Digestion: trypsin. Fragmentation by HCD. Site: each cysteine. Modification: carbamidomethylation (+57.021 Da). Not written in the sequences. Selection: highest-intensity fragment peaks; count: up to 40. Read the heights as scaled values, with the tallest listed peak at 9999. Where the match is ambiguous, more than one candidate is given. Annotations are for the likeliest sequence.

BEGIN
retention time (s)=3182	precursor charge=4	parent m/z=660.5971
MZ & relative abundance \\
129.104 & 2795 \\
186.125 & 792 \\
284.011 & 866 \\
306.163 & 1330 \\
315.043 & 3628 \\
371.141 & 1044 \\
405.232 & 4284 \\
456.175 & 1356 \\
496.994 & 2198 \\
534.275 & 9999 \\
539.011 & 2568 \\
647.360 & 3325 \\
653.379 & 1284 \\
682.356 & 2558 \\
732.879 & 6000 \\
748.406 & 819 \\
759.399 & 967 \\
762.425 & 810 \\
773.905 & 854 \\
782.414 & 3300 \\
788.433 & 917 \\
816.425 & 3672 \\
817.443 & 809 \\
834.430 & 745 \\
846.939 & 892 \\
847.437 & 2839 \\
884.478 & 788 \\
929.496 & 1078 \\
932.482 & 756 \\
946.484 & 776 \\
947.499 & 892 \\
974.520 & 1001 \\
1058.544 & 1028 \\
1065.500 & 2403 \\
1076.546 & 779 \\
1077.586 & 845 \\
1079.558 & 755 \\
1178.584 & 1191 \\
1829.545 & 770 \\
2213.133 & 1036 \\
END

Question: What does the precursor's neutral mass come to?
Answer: It comes to 2638.359 Da, via (m/z − 1.00728) × 4.

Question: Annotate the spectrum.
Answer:
mz,ion
306.163,y2 +MR
405.232,y3 +V
534.275,y4 +E
647.360,y5 +L
748.406,y6 +T
1065.500,y9 +DSD
1178.584,y10 +L
682.356,y12++ +GK
732.879,y13++ +T
782.414,y14++ +V
846.939,y15++ +E
834.430,b7
1076.546,b9 +LE
946.484,b17++
773.905,y14-NH3++
371.141,b3-H2O
759.399,b6-H2O
816.425,b7-H2O
929.496,b8-H2O
1058.544,b9-H2O
186.125,GK internal

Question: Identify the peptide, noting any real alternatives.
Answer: EMQKFLGLEVTGKLDSDTLEVMR - 99%

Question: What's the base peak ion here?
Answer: At m/z 534.275: y4, corresponding to the last 4 residues (EVMR), charge 1+.